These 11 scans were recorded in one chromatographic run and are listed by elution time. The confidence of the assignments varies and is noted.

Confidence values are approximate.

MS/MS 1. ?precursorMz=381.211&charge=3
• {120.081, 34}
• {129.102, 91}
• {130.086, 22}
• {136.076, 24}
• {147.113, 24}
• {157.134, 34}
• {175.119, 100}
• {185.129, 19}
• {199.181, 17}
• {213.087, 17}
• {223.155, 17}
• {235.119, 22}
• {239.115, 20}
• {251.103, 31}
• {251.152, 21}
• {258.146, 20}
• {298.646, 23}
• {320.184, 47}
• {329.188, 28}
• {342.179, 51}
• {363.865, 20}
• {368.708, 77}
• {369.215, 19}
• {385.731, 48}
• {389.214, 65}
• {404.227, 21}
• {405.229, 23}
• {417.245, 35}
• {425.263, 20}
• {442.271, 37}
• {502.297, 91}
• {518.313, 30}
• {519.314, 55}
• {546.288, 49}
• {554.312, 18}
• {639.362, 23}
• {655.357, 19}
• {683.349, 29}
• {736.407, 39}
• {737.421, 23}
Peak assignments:
y1 175.12
y3 389.21
y4 502.30
y5 639.36
y5^2 320.18
y6 736.41
y6^2 368.71
b2 258.15
imm. F 120.08
Call: KEFPHLVDR via the M+1 peak - very high
Calculated monoisotopic mass: 1139.6087 Da
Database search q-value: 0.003

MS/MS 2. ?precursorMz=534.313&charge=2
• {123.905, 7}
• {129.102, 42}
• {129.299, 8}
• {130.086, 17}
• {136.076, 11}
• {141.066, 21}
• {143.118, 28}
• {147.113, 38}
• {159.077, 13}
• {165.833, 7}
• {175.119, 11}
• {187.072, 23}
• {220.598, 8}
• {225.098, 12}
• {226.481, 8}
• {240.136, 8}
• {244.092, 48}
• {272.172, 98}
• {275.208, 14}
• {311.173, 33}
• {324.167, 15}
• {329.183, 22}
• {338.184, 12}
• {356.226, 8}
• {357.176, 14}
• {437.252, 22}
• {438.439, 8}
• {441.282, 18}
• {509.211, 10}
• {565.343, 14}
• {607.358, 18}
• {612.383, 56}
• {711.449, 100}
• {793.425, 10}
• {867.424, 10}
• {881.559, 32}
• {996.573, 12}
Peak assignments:
y1 147.11
y2 275.21
y5 612.38
y6 711.45
y6^2 356.23
y8 881.56
y8^2 441.28
y9 996.57
b2 187.07
b3 244.09
b4 357.18
b8 793.43
y1-H2O 129.10
y1-NH3 130.09
a2 159.08
a4 329.18
int SH 225.10
int VSH 324.17
int SHL 338.18
int IVSH 437.25
Call: ADGIVSHLKK - very high
Calculated monoisotopic mass: 1066.6135 Da
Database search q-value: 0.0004

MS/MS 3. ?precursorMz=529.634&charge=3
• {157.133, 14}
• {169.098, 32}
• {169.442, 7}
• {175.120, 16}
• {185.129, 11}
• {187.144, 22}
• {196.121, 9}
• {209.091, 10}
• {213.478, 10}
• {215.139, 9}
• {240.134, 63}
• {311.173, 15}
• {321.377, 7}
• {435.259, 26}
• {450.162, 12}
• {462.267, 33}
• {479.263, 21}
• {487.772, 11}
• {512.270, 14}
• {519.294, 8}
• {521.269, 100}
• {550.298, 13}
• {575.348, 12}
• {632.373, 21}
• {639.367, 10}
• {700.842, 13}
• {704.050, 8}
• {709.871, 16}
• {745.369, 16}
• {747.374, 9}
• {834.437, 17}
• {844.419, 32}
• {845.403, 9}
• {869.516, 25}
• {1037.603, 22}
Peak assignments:
y8 869.52
y8^2 435.26
y10 1037.60
b2 169.10
b3 240.13
b4 311.17
b6 479.26
b7 550.30
y9-NH3^2 462.27
Call: APAAPAAPAPAEKTPVK - high
Calculated monoisotopic mass: 1585.8828 Da
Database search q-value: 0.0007

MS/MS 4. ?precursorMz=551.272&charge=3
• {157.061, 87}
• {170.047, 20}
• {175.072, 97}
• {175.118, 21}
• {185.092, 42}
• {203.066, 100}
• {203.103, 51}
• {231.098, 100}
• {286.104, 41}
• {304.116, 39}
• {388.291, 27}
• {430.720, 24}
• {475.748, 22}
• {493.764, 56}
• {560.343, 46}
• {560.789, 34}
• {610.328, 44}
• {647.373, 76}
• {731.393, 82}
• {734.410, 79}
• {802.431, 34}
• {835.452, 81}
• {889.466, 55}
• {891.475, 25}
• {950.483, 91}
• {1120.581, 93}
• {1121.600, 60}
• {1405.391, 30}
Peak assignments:
y3 388.29
y5 560.34
y6 647.37
y7 734.41
y8 835.45
y9 950.48
y9^2 475.75
y11 1120.58
y11^2 560.79
y12^2 610.33
b2 203.07
b3 304.12
b3-H2O 286.10
a2 175.07
int TE-CO 203.10
int TE 231.10
Call: SDTEVGLDTSSGDLKK - very high
Calculated monoisotopic mass: 1650.7948 Da
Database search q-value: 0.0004

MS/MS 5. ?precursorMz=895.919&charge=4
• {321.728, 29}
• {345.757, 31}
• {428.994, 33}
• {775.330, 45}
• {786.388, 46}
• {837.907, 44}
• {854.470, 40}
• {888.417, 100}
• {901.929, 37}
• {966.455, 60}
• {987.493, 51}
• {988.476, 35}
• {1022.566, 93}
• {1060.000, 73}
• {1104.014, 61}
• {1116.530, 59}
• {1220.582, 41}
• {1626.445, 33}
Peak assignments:
y8 854.47
y10 1022.57
y17^2 901.93
y18^2 966.46
b8 775.33
b9 888.42
b10 987.49
b11 1116.53
Call: SNRESSGGLVEASTSWEEAQGEEHPAPAPLDVSR via the M+1 peak - low

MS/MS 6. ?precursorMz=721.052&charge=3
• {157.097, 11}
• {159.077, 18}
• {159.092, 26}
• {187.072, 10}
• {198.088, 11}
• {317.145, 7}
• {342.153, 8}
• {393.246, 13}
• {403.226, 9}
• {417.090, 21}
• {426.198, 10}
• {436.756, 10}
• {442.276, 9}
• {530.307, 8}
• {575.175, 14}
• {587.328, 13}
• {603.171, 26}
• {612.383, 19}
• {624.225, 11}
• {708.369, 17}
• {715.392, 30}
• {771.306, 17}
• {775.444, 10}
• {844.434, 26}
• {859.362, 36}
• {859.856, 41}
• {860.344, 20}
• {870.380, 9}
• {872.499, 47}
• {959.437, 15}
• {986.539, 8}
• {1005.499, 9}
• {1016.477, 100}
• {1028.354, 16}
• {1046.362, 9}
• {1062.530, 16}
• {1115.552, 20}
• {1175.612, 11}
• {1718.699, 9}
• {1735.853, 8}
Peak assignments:
y4 442.28
y6 612.38
y7 775.44
y8 872.50
y8^2 436.76
y9 986.54
b7 708.37
b10 1005.50
b11 1062.53
b12 1175.61
Call: KPQGPEAPAEGLNPYGLVAPR - high
Calculated monoisotopic mass: 2160.1328 Da
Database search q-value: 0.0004

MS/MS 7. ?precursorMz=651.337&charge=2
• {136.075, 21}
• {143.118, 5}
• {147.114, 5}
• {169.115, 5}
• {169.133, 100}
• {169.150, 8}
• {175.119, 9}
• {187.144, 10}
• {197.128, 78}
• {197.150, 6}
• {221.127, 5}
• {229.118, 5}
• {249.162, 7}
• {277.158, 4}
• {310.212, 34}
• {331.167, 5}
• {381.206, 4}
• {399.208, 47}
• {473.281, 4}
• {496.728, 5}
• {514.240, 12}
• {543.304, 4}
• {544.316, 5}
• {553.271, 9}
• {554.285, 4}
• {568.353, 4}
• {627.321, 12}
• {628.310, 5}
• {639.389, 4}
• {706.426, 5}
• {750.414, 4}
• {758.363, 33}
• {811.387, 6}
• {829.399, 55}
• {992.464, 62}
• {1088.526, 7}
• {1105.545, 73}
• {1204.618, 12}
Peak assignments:
y1 175.12
y3 399.21
y4 514.24
y5 627.32
y6 758.36
y7 829.40
y8 992.46
y8^2 496.73
y9 1105.55
y9^2 553.27
y10 1204.62
b2 197.13
b3 310.21
b4 473.28
b5 544.32
y7-H2O 811.39
y9-NH3 1088.53
a2 169.13
int LD 229.12
imm. Y 136.08
Call: PVLYAMLDHSR - very high
Calculated monoisotopic mass: 1300.6598 Da
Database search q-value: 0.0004

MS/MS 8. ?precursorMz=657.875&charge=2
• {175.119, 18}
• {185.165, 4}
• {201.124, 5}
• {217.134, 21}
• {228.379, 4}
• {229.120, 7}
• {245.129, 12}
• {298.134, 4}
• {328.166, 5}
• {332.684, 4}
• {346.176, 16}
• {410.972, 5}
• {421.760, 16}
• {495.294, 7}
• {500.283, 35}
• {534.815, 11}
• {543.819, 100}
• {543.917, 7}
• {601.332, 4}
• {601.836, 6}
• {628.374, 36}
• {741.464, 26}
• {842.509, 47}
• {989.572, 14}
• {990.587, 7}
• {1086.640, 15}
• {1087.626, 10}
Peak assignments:
y1 175.12
y4 500.28
y5 628.37
y6 741.46
y7 842.51
y7^2 421.76
y8 989.57
y8^2 495.29
y9 1086.64
y9^2 543.82
y10^2 601.33
b2 229.12
y9-H2O^2 534.82
a2 201.12
int PF-CO 217.13
int PF 245.13
int PFT-H2O 328.17
int PFT 346.18
y10^2+i 601.84
Call: LDPFTIKPLDR - very high
Calculated monoisotopic mass: 1313.7343 Da
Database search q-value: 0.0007

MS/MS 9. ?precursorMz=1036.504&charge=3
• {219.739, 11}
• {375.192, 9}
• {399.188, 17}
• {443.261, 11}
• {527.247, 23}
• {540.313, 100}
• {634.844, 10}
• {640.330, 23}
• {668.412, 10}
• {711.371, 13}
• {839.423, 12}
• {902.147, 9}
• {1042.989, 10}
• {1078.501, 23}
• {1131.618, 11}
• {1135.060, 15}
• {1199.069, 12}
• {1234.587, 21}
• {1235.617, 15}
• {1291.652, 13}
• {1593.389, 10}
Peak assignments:
y4 443.26
y5 540.31
y6 668.41
y10 1131.62
y11^2 634.84
y18^2 1042.99
y19^2 1078.50
y20^2 1135.06
y21^2 1199.07
y22^2 1234.59
b4 399.19
b5 527.25
b6 640.33
b7 711.37
b8 839.42
Call: PTAEQLAQIAAENEEDEHSVNYKPPAQK - high
Calculated monoisotopic mass: 3106.4843 Da
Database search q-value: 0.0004

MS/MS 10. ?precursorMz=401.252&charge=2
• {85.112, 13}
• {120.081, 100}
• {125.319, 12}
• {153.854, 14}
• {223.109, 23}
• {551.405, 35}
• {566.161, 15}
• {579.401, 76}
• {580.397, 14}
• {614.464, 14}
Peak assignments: none
Call: unassigned

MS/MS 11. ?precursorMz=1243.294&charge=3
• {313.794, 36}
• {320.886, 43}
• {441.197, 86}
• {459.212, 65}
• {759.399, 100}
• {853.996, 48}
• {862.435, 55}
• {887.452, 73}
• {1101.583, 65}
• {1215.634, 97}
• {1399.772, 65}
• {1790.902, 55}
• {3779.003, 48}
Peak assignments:
y6 759.40
y7 887.45
y9 1101.58
y10 1215.63
y12 1399.77
b4 459.21
b16^2 862.44
b32^2 1790.90
b4-H2O 441.20
Call: ELDTIASKPAGEHVFQVDNFEALNTIQNQLQEK via the M+1 peak - high
Calculated monoisotopic mass: 3725.8537 Da
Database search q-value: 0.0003

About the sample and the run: The sample was obtained from Mus musculus. Protease: trypsin. Note that the data were acquired on Orbitrap Exploris 480 with HCD fragmentation.